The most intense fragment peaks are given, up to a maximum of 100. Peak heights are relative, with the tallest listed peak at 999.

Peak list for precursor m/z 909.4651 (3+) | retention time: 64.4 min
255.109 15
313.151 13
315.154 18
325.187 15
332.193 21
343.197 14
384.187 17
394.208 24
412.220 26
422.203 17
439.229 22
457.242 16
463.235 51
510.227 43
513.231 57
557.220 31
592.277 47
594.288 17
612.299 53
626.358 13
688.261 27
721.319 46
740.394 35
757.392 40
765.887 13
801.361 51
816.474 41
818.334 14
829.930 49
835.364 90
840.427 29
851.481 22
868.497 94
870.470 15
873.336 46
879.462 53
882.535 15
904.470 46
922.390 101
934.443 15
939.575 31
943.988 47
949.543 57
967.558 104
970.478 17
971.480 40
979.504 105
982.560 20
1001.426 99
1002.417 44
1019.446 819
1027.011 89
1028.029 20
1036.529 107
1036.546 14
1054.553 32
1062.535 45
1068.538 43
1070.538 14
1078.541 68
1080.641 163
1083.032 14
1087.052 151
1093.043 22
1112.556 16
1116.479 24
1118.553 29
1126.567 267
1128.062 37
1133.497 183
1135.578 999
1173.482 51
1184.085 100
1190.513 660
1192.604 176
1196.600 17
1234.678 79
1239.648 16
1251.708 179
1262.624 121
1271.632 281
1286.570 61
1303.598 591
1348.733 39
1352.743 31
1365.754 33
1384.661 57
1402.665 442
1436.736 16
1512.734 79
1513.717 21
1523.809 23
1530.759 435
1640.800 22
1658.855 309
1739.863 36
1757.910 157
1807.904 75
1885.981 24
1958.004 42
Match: ALGTNPTNAEVKKVLGNPSNEEMNAK (99%)
Chemical formula: C114H192N34O41S
Error: +1.1 ppm
Intensity explained: 77%
Bonds covered: 21 of 25
Protein: Myosin light chain 1/3, skeletal muscle isoform (Myl1, P05977)
Residues: 75-100
Protein's organism: Mus musculus
Neutral mass: 2725.373 Da
Assignments: 332.193 y3+ | 463.235 y4+ | 592.277 y5+ | 721.319 y6+ | 835.364 y7+ | 922.390 y8+ | 1019.446 y9+ | 510.227 y9++ | 1133.497 y10+ | 1190.513 y11+ | 1303.598 y12+ | 1402.665 y13+ | 1530.759 y14+ | 765.887 y14++ | 1658.855 y15+ | 829.930 y15++ | 1757.910 y16+ | 879.462 y16++ | 943.988 y17++ | 1958.004 y18+ | 979.504 y18++ | 1036.529 y19++ | 1087.052 y20++ | 1135.578 y21++ | 1192.604 y22++ | 1271.632 y24++ | 343.197 b4+ | 457.242 b5+ | 840.427 b9+ | 1068.538 b11+ | 818.334 y7-NH3+ | 1002.417 y9-NH3+ | 1173.482 y11-NH3+ | 1286.570 y12-NH3+ | 1384.661 y13-H2O+ | 1078.541 y20-NH3++ | 1126.567 y21-H2O++ | 1184.085 y22-NH3++ | 1262.624 y24-H2O++ | 325.187 b4-H2O+ | 439.229 b5-H2O+ | 313.151 internal-TNP | 384.187 internal-PTNA | 513.231 internal-PTNAE | 557.220 internal-PSNEE | 612.299 internal-PTNAEV | 688.261 internal-PSNEEM

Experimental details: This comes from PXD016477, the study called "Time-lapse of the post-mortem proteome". Species: Mus musculus. Experimental condition: strain: CBB6F1; material: mandible (dentary); genotype: wild type; treatment: post-mortem at 21 °C; time: 24 h post-mortem. Protease used: trypsin. Measurements were performed with Q Exactive as the instrument.